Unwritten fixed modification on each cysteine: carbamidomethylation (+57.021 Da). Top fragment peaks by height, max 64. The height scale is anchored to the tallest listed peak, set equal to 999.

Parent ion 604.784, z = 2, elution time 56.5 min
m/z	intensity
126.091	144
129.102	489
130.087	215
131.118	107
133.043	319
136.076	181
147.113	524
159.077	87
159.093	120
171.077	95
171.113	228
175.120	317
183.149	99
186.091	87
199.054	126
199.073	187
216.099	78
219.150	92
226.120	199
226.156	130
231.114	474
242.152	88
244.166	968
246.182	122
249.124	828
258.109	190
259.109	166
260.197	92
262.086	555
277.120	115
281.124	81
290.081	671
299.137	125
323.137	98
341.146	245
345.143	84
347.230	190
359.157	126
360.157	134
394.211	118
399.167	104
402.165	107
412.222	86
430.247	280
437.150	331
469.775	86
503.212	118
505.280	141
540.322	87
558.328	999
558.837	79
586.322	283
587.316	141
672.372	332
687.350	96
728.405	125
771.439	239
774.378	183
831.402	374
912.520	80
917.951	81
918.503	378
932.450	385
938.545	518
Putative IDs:
1. EFTGSQEWPK: 99%
Intensity explained: 35%
Bonds covered: 7 of 9
Residues the ladder does not order: E1-F2, Q6-E7
Matched peaks: {"y1-H2O": 129.10, "y1-NH3": 130.09, "y1": 147.11, "immonium W": 159.09, "y2-H2O": 226.16, "y2": 244.17, "a2": 249.12, "b2-H2O": 259.11, "b2": 277.12, "int. SQE": 345.14, "b3-H2O": 360.16, "int. GSQE": 402.17, "y3": 430.25, "y5": 687.35, "y6": 774.38, "y7": 831.40, "y8": 932.45}

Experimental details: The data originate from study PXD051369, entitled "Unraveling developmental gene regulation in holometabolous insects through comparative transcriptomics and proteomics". Taxon: Bombyx mori. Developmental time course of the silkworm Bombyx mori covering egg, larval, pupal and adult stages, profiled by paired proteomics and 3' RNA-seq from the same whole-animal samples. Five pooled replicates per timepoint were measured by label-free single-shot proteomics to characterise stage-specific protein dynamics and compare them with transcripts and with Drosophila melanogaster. Recorded for this sample: material: whole animal; time: pupa, day 3 post-pupation; stage: pupa. Cleaved with trypsin. Data were collected with HCD fragmentation on Orbitrap Exploris 480.